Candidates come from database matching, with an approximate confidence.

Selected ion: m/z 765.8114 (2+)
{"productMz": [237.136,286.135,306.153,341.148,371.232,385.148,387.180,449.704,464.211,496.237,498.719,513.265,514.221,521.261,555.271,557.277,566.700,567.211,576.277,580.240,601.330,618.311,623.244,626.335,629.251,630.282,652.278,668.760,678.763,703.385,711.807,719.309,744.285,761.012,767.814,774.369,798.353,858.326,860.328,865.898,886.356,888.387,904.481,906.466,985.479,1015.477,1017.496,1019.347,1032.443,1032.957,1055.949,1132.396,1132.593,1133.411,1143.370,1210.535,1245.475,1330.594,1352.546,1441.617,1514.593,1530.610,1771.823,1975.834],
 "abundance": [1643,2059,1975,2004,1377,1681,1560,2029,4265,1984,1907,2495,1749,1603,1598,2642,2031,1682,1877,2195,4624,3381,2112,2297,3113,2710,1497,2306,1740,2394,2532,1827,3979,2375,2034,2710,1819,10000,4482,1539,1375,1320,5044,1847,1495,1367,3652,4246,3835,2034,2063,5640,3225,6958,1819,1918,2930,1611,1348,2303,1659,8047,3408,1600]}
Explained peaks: 286.135: b3; 306.153: y2; 496.237: b5-NH3; 513.265: b5; 566.700: y8^2+; 623.244: y9^2+; 629.251: y4; 744.285: y5; 858.326: y6; 1132.396: y8; 1245.475: y9; 1530.610: p
Match: N[Deamidated]GLLNC[Carbamidomethyl]NDC[Carbamidomethyl]YMR
ID confidence: 98%
Alternative assignments: none
Modifications: deamidation on N1, carbamidomethylation on C6 and carbamidomethylation on C9; Chemical formula: C60H95N19O22S3; Calculated monoisotopic mass: 1529.6061 Da; Mass error: +1.4 ppm; Matched intensity: 27%; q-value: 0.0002; Organism: Homo sapiens; Order taken from the database: N1-L3, C9-Y10, M11-R12

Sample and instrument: The material is from Homo sapiens. The peptides come from proteins digested with trypsin. Acquisition was done on timsTOF Pro. Multiply charged fragments may be listed at their singly charged m/z, since the data were charge-deconvoluted.